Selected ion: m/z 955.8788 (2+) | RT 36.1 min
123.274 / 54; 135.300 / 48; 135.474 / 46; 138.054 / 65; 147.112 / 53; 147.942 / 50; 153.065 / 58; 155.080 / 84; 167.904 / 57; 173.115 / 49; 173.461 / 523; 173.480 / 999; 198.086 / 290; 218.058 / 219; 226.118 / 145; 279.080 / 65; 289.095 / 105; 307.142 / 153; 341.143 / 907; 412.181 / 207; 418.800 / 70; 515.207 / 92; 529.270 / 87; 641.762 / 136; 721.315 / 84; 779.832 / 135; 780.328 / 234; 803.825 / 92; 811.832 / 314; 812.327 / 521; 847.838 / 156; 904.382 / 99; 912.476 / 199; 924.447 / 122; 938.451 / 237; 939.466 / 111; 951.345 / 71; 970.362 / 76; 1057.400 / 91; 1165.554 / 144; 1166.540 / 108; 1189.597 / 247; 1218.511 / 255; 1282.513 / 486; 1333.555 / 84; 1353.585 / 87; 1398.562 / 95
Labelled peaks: [(147.11, "y1"), (218.06, "b2"), (289.10, "b3"), (307.14, "y2"), (641.76, "y10²⁺"), (779.83, "y14-CH4SO²⁺"), (780.33, "y14-CH4SO²⁺ isotope"), (811.83, "y14²⁺"), (812.33, "y14²⁺ isotope"), (1057.40, "y8"), (1218.51, "y10-CH4SO"), (1282.51, "y10")]
Proposed peptide: GC[+57.0215]APGADPQSNM[+15.9949]C[+57.0215]ELC[+57.0215]K
Match probability: 0.90
Modified residues: carbamidomethylation on C2, oxidation on M12, carbamidomethylation on C13 and carbamidomethylation on C16; Molecular formula: C73H119N23O29S4; Theoretical neutral mass: 1909.7427 Da; Share of listed intensity explained: 31%; Backbone bonds with an ion: 6 of 16; Neutral mass: 1909.743 Da; Residues whose order the peaks leave open: G1-C2, P4-D7, P8-Q9, S10-L15

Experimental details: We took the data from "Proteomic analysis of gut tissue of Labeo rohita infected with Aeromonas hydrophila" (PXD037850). Organism(s): Labeo rohita. Experimental condition: material: intestine tissue; treatment: vehicle (PBS injection); time: 48 hours post infection. Digested with trypsin. Data were collected with HCD fragmentation on Orbitrap Fusion.